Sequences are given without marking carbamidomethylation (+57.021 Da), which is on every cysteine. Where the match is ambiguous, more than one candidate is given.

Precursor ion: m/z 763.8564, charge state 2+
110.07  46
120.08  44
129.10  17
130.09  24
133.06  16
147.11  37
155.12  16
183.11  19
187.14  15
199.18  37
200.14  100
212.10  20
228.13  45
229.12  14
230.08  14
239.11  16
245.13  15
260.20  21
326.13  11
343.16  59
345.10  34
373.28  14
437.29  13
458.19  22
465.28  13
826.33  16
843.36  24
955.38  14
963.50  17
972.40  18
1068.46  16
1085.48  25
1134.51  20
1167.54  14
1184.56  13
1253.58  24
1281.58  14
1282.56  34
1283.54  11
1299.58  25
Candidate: NDLVNVWDICLK plus a potassium ion in place of a proton (+37.956 Da), site not determined
Conf.: tentative, 40%
Neutral mass: 1525.698 Da
Peak annotations: y1 at 147.11, y2 at 260.20, y8 at 1085.48, y9 at 1184.56, b2 at 230.08, b3 at 343.16, y1-18 at 129.10, y1-17 at 130.09, y8-17 at 1068.46, b3-17 at 326.13

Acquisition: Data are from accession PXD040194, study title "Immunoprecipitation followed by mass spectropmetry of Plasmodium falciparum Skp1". Derived from Plasmodium falciparum 3D7. Digestion enzyme: trypsin. Mass spectrometer Q Exactive HF, fragmentation HCD.